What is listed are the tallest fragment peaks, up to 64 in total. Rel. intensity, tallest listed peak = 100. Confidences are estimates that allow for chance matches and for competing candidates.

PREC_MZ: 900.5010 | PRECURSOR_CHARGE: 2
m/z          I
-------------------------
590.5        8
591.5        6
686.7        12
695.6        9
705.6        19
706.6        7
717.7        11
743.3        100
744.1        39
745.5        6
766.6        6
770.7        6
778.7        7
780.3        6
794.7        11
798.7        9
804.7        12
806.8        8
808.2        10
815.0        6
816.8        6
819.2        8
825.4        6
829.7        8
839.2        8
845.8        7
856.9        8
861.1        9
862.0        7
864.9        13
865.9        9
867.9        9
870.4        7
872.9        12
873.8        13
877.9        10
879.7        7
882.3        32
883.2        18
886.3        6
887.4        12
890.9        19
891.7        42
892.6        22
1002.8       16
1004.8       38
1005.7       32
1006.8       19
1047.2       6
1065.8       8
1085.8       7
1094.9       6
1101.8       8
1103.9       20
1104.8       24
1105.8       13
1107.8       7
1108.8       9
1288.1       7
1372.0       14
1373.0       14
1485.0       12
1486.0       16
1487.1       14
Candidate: AGIAAEGEVVSVNPVFLK
Estimated probability: 90%
Mods: none | Precursor error: +2.5 ppm | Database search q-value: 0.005 | Measured neutral mass: 1798.987 Da | Residues whose order the peaks leave open: A1-E8, V10-K18
Identified fragments:
891.7,prec-18(2+)
1002.8,y9
1101.8,y10

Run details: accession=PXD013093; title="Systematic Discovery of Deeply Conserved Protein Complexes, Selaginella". Species sampled: Selaginella moellendorffii. Recorded for this sample: run type: fraction series; material: green tissue; extract: native protein extract, size exclusion chromatography; fraction: SEC fraction 12. Proteolytic enzyme: trypsin. Spectrometer: Orbitrap Fusion Lumos. The fragment scans are low resolution (about ±0.5 m/z).